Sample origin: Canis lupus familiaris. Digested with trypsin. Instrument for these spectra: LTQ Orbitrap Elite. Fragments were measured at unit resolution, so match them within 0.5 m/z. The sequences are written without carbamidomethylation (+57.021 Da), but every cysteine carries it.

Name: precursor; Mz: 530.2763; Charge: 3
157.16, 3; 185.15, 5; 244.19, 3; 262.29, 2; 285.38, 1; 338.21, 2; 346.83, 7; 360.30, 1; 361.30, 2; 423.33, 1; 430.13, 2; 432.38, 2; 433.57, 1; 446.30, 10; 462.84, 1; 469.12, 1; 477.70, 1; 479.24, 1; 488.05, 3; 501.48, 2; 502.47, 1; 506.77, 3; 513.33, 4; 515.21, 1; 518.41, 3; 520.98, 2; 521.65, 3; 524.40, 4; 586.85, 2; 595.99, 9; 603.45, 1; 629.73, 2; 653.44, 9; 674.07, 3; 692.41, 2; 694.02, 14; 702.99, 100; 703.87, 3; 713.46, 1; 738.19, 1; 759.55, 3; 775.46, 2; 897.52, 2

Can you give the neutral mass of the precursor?
Result 1587.807 Da; calc: (m/z − 1.00728) × 3.

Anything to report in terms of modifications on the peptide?
Modifications to report: none.

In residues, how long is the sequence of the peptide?
The peptide has 14 residues.

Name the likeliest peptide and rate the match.
AIVDVHFDPATTFR (99%)

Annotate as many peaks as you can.
185.15 b2; 346.83 y6^2; 506.77 y13^3; 586.85 y10-18^2; 595.99 y10^2; 653.44 y11^2; 694.02 y12-18^2; 702.99 y12^2; 759.55 y13^2

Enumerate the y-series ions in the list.
y6, y10, y11, y12 and y13.